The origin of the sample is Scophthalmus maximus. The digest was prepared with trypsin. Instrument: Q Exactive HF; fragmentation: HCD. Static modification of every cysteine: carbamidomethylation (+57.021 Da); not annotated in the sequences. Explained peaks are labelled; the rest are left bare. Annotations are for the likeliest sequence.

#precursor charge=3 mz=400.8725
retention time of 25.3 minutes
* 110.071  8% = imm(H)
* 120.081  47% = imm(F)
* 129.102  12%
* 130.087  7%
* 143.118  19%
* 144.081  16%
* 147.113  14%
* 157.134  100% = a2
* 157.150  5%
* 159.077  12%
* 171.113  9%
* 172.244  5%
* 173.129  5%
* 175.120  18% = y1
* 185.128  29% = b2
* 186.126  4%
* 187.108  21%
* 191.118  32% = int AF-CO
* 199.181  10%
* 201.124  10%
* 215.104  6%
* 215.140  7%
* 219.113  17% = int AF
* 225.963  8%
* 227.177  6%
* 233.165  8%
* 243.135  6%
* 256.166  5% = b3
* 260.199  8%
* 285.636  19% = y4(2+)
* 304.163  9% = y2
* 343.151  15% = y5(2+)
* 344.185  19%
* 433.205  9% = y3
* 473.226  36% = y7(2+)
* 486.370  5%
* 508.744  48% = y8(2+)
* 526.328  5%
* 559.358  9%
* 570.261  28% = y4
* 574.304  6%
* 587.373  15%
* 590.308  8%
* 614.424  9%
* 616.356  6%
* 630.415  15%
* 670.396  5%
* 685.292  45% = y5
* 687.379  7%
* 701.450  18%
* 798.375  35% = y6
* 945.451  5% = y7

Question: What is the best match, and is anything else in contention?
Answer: ALAFLDHEER (99%)

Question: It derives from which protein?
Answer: C2 domain-containing protein (F2P81_000148, A0A6A4TMG7), residues 105 to 114 (not unique: other genes encoding it, 2).

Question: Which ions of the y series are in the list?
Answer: y1, y2, y3, y4, y5, y6, y7 and y8.

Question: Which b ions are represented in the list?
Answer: b2 and b3.